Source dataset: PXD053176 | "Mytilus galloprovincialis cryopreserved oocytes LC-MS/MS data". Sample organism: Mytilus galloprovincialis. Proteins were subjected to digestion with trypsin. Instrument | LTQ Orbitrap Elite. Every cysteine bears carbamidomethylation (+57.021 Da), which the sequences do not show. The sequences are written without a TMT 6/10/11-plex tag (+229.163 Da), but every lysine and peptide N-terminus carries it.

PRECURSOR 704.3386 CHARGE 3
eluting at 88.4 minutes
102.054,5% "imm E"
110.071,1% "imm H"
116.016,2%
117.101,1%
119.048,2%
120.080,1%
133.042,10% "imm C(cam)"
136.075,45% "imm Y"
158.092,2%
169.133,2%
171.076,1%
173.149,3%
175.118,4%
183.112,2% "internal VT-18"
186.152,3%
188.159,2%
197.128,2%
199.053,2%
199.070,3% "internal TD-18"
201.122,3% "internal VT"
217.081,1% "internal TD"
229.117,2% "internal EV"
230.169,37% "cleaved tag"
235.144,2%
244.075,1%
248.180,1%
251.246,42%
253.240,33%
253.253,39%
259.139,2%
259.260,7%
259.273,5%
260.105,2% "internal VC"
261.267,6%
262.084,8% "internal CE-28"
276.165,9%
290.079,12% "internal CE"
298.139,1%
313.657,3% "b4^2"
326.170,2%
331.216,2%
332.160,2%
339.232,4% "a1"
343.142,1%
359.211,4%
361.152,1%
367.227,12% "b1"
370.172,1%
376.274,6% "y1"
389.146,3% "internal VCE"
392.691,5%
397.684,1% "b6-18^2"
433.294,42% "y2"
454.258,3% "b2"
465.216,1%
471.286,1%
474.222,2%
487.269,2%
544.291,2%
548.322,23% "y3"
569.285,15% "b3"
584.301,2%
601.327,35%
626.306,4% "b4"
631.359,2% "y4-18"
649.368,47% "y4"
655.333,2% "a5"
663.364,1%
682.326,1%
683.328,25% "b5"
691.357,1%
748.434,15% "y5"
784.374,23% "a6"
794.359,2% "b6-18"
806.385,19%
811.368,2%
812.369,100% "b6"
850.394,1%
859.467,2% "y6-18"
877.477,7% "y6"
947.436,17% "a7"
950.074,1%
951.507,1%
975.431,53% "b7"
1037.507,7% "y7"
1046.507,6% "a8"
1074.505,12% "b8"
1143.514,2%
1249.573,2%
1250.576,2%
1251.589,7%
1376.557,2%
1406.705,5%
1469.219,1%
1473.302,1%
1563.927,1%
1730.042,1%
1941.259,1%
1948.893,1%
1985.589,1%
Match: HSDGGEYVCEVTDGK
Match confidence: firm
Modifications: only the fixed ones
Formula: C83[13C]8H141N21[15N]2O32S
Matched intensity: 66%
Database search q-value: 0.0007
Organism: Mytilus galloprovincialis
Residues whose order the peaks leave open: none
Further peaks fit a co-eluting peptide: EQGFDPVETR (2+, m/z 703.86): 175.12 (y1), 276.17 (y2), 487.27 (b2), 544.29 (b3), 601.33 (y5), 691.36 (b4), 806.39 (b5)